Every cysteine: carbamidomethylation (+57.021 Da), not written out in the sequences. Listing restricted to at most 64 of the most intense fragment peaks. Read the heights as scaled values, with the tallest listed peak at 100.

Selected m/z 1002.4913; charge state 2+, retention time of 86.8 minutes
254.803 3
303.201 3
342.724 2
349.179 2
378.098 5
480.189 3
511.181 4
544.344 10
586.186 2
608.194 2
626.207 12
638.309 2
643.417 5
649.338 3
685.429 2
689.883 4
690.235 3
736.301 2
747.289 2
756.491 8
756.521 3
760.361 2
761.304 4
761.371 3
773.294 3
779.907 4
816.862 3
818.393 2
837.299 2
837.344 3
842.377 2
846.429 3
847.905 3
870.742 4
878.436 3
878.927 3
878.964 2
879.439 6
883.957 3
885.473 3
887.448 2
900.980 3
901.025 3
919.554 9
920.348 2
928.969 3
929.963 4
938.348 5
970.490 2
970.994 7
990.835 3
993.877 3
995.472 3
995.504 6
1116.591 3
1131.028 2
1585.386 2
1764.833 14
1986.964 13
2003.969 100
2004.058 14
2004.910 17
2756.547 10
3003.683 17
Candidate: FTM[+15.9949]DDPNTFYLVNGLLK, probability 99%
Modifications: oxidation on M3
Chemical formula: C92H138N20O28S
Calculated monoisotopic mass: 2002.9710 Da
Mass error: -1.5 ppm
Explained intensity: 44%
Bond coverage: 9 of 16
Neutral mass: 2002.968 Da
Fragment matches: 511.181 (b4) | 544.344 (y5) | 608.194 (b5-H2O) | 626.207 (b5) | 643.417 (y6) | 689.883 (y12 2+) | 756.491 (y7) | 837.299 (b7) | 846.429 (y15-CH4SO 2+) | 878.436 (y15 2+) | 919.554 (y8) | 920.348 (b8-H2O) | 938.348 (b8) | 970.490 (precursor-CH4SO 2+) | 2003.969 (precursor)

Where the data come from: Whole fluids stacked on NuPAGE gel and in-gel trypsin digested; HPLC fractions digested in solution. nanoLC on Aurora C18 column with 120 min (fluids) or 40 min (fractions) gradient, timsTOF Pro PASEF DDA. Enzyme: trypsin. The measurements were made on timsTOF Pro.